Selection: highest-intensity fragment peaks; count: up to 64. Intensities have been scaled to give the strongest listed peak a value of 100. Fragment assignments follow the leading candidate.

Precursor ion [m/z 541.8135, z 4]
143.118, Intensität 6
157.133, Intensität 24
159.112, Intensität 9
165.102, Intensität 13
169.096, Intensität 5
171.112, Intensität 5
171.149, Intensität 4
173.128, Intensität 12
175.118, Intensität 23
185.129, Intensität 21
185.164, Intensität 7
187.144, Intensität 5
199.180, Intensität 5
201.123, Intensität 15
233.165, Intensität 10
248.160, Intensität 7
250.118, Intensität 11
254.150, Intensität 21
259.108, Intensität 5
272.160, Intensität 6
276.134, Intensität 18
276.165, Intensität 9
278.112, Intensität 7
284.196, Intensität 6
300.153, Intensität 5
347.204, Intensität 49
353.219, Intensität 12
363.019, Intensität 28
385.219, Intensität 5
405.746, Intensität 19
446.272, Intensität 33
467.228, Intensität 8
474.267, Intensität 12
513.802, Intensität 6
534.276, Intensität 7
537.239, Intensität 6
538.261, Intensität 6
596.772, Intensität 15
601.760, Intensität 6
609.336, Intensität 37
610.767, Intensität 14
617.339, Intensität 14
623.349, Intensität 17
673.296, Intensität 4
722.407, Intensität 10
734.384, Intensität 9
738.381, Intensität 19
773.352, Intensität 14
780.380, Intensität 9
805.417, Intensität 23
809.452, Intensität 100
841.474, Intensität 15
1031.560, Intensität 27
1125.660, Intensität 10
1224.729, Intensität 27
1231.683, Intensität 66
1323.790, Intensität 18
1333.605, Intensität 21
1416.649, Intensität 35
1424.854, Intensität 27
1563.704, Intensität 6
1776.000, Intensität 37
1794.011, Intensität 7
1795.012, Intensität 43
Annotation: 157.133: a2+, 185.129: b2+, 248.160: y2+, 254.150: b3-H2O+, 272.160: b3+, 353.219: b4-H2O+, 385.219: y3+, 513.802: y8++, 841.474: y7+, 1125.660: y9+, 1224.729: y10+, 1323.790: y11+, 1424.854: y12+, 1776.000: y16-H2O+, 1794.011: y16+
Candidate: LASVPGSQTVVVK[Carbamidomethyl]EITIHTK, 0.90
PTMs: carbamidomethylation on K13
Elemental formula: C96H166N26O30
Calculated mass: 2163.2263 Da
Backbone bonds with an ion: 11 of 19
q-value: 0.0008
Protein match: Podocalyxin (PODXL, O00592)
Taxon: Homo sapiens
Observed mass: 2163.225 Da
Order not shown by the fragments: L1-A2, P5-Q8, E14-I17, T19-K20

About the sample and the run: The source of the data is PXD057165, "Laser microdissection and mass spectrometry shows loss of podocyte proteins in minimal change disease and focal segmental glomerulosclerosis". The sample originates from Homo sapiens. Sample details: material: kidney glomeruli (laser-microdissected, FFPE biopsy); clinical group: control (time zero kidney transplant). Enzyme used for proteolysis: trypsin. The mass spectrometer used for acquisition was Q Exactive.